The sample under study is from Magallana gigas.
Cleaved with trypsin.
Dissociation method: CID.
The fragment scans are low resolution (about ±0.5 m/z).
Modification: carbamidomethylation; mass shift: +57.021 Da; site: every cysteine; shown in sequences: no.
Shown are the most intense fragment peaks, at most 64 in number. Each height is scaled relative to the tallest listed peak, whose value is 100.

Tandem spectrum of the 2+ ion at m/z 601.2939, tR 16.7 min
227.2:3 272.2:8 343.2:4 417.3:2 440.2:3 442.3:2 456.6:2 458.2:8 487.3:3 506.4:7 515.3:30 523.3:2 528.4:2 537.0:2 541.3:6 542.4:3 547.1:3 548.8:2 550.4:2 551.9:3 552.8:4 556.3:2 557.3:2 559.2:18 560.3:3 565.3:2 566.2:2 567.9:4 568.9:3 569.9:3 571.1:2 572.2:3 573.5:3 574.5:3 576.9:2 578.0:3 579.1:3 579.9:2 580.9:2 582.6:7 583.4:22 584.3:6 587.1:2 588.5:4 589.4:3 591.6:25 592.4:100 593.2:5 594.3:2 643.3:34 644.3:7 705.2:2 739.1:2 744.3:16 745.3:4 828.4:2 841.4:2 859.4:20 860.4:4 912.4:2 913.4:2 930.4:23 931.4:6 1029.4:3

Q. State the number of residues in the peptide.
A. Residue count: 11.

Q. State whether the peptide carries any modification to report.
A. No modification to report.

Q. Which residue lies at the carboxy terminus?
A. Residue: arginine (R).

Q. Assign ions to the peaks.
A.
417.3 → y3+
643.3 → y5+
744.3 → y6+
859.4 → y7+
930.4 → y8+
1029.4 → y9+
515.3 → y9++
272.2 → b3+
343.2 → b4+
458.2 → b5+
559.2 → b6+
440.2 → b5-H2O+
541.3 → b6-H2O+
592.4 → prec-H2O++
542.4 → b6-H2O+ iso1
560.3 → b6+ iso1
644.3 → y5+ iso1
745.3 → y6+ iso1
860.4 → y7+ iso1
931.4 → y8+ iso1

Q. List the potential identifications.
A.
#1 TAVADTPENQR	99%

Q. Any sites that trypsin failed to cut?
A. None present.